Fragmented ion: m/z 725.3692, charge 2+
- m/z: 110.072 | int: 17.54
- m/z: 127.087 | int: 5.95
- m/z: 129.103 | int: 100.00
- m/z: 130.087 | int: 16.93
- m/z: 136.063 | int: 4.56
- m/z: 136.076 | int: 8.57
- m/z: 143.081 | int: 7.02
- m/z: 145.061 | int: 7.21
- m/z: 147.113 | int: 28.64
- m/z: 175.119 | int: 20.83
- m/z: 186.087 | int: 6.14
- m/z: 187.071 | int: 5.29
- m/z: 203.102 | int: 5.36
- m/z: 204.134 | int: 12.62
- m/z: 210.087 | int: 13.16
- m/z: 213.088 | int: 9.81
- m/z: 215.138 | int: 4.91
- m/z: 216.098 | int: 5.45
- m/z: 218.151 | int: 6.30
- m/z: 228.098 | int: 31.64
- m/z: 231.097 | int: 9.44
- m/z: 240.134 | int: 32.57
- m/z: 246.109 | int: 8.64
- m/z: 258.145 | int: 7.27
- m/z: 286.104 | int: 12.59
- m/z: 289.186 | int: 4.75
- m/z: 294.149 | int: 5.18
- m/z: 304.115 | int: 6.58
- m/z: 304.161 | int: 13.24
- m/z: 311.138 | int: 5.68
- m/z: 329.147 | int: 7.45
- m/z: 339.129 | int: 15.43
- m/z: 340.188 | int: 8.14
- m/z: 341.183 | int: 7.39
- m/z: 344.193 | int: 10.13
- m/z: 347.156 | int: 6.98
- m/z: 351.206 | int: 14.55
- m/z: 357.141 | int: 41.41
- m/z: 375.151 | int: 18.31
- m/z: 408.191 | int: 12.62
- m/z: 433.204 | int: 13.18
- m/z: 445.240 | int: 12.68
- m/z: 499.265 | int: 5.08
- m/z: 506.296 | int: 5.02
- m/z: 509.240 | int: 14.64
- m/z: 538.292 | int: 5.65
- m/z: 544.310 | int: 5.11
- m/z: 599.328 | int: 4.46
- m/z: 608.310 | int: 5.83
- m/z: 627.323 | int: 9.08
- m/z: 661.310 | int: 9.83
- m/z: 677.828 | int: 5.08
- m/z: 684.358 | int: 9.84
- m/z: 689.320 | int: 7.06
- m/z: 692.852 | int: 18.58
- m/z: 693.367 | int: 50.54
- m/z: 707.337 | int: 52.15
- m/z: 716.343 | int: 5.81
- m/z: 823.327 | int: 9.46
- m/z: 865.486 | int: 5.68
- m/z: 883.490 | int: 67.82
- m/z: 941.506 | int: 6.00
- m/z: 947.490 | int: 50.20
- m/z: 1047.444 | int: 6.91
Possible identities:
#1 GSTEKPEIVTGGM[Oxidation]K [99%]
Modified residues: oxidation on M13
Formula: C60H104N16O23S
Calculated mass: 1448.7181 Da
Precursor mass error: +4.0 ppm
Share of listed intensity explained: 59%
Cleavages seen: 9 of 13
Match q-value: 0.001
Protein's organism: Caenorhabditis elegans
Order not shown by the fragments: G1-S2, P6-I8
Peak assignments: 147.113 [y1]; 294.149 [y2]; 408.191 [y4]; 509.240 [y5]; 608.310 [y6]; 947.490 [y9]; 538.292 [y10(2+)]; 145.061 [b2]; 246.109 [b3]; 375.151 [b4]; 941.506 [b9]; 129.103 [y1-18]; 130.087 [y1-17]; 344.193 [y4-64]; 445.240 [y5-64]; 544.310 [y6-64]; 883.490 [y9-64]; 506.296 [y10-64(2+)]; 228.098 [b3-18]; 357.141 [b4-18]; 347.156 [a4]; 693.367 [precursor-64(2+)]; 216.098 [internal TGG]; 240.134 [internal VTG-18]; 258.145 [internal VTG]; 340.188 [internal PEI]

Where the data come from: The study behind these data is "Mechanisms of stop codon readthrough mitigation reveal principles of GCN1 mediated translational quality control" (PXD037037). The study's record names Caenorhabditis elegans and Homo sapiens. The digestion used trypsin. Fragmentation was carried out by HCD, with Q Exactive HF as the instrument.